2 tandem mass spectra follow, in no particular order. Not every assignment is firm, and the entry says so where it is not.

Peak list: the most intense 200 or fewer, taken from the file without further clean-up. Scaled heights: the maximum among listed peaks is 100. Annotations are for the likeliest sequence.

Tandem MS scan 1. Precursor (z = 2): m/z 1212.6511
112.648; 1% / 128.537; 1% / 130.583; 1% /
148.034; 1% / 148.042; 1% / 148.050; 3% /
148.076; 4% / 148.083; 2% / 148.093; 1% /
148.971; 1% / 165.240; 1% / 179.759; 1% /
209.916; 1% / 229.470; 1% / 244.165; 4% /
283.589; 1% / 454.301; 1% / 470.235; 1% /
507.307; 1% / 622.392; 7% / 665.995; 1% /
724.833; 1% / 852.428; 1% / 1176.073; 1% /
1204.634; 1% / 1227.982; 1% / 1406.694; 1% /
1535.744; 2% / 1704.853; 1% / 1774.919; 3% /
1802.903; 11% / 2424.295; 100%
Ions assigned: precursor 2424.295, b17 1802.903, y6 622.392, y2 244.165, a17 1774.919, b14 1535.744, y4 454.301, b13 1406.694, b16(2+) 852.428, b4 470.235
Likeliest peptide: RSPEAPQPVIAMEEPAVPAPLPK
Est. probability: 60%
Competing matches: another sequence or form, 40%

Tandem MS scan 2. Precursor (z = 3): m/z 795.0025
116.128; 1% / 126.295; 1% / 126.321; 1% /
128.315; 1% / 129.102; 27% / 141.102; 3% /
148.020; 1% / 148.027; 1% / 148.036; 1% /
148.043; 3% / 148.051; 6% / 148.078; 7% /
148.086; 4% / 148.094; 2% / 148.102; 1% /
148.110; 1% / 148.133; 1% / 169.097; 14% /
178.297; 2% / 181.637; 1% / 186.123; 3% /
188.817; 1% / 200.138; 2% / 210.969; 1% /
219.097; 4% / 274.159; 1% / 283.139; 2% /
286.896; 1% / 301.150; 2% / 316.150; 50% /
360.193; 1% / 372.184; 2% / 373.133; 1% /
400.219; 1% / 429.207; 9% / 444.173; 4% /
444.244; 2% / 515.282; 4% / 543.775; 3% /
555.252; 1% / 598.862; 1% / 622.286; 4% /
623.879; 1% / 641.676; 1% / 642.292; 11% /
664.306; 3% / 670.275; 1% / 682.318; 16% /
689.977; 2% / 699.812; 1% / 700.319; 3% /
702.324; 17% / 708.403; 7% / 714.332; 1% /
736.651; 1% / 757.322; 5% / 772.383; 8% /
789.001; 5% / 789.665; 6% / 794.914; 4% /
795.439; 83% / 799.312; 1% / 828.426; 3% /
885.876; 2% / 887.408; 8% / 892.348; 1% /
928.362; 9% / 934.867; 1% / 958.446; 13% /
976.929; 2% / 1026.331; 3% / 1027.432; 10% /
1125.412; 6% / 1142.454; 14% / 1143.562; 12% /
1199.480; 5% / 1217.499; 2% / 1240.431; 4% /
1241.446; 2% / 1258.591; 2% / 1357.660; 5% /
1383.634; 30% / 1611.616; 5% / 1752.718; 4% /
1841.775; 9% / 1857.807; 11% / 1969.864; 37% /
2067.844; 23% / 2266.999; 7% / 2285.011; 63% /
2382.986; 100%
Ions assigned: precursor 2382.986, y3 316.150, b21-H3PO4 1969.864, b21 2067.844, b2-NH3 169.097, b12-H3PO4 1142.454, y10 958.446, y12 1143.562, b11-H3PO4 1027.432, b10-H3PO4 928.362, b20-H3PO4 1841.775, b5 429.207, y8 772.383, y9 887.408, b11 1125.412, b13-H3PO4 1199.480, precursor-H2O(3+) 789.001, b16-H3PO4(2+) 757.322, b16 1611.616, y14 1357.660, y5 515.282, y2 219.097, b12 1240.431, b10 1026.331, b2 186.123, y11(2+) 543.775, y4 444.244, b19-H3PO4(2+) 885.876, internal DGK 301.150, internal KA 200.138, y13 1258.591, internal DGKA 372.184, b7-H3PO4 555.252, b15-H3PO4(2+) 699.812, b19(2+) 934.867, b9-H3PO4 799.312, internal VDGK 400.219, b8-H3PO4 670.275, internal DGAE 373.133
Likeliest peptide: KGAGDGS[Phospho]DEEVDGKADGAEAKPAE
Est. probability: 99%
Error: -0.1 ppm; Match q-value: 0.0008; Protein: Myosin-9 (MYH9, P35579); Position in protein: 1937-1960; Protein's organism: Homo sapiens

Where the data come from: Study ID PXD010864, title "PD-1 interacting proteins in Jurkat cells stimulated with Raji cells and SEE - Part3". Sample species: Homo sapiens. Affinity purification-mass spectrometry of Twin-Strep-tagged PD-1 expressed in Jurkat T cells to define the PD-1 interactome after contact with Raji B cells, with or without PD-L1 and the superantigen SEE. Cells were lysed before or 2 and 5 min after contact, with untagged PD-1 Jurkat cells as specificity controls, in three biological replicates. The runs here are peak lists from data-dependent runs used for spectral library building. Peptides were generated by digestion with trypsin. The measurements were made on Orbitrap Fusion Lumos. Fragment peaks have been charge-reduced to 1+ wherever their charge could be determined.